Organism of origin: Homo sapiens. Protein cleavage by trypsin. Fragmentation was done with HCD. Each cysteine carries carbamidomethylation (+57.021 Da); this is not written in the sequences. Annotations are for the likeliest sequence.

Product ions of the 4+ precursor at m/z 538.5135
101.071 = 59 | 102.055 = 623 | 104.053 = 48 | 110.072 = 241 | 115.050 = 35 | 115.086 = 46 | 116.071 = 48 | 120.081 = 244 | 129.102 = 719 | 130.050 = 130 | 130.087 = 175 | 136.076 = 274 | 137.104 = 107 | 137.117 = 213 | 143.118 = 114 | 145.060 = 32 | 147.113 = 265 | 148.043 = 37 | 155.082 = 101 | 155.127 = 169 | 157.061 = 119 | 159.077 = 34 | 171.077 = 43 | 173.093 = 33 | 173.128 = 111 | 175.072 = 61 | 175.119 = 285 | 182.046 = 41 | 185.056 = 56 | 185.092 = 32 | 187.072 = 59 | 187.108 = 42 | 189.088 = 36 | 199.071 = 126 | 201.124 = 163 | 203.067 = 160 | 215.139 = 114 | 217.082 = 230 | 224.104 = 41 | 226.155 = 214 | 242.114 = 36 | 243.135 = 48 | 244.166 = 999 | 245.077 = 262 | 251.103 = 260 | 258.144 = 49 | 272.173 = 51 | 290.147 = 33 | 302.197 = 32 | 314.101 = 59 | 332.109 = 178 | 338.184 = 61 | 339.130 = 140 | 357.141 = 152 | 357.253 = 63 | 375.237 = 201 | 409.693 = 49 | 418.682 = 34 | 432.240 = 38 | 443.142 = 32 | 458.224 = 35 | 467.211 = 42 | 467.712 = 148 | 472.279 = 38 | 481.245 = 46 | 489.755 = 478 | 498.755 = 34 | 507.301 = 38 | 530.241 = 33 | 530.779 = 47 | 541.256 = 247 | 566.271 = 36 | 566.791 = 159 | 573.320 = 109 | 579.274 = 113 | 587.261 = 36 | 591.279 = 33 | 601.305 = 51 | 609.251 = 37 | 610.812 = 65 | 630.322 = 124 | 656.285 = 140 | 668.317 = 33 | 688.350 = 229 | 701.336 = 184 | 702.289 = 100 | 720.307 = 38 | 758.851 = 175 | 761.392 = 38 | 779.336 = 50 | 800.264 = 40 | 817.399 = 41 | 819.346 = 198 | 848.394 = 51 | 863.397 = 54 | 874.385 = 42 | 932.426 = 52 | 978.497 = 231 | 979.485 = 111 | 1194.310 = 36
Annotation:
101.071	immonium Q
102.055	immonium E
110.072	immonium H
129.102	y1-H2O
130.087	y1-NH3
147.113	y1
224.104	internal-PGS-H2O
226.155	y2-H2O
242.114	internal-PGS
244.166	y2
314.101	internal-SN(deam)E-H2O
332.109	internal-SN(deam)E
357.141	internal-DPGS
357.253	y3
432.240	b7²⁺
472.279	y4
481.245	b8-NH3²⁺
489.755	b8²⁺
507.301	b4
566.791	b10²⁺
573.320	y5
587.261	y11²⁺
601.305	b11-H2O²⁺
688.350	y6
817.399	y7
932.426	y8
978.497	b8
Best match: IKQHLENDPGSN(deam)EDTDIPK
Match confidence: medium, 80%
Close rivals: IKQHLENDPGSNEDTDIPK selected as M+1 - very low, 15%
A deamidated peptide is hard to tell from a heavier isotope of the unmodified one.
Protein: Thioredoxin-like protein 1 (TXNL1, O43396) | Protein positions: 103-121 | Organism: Homo sapiens | Precursor neutral mass: 2150.025 Da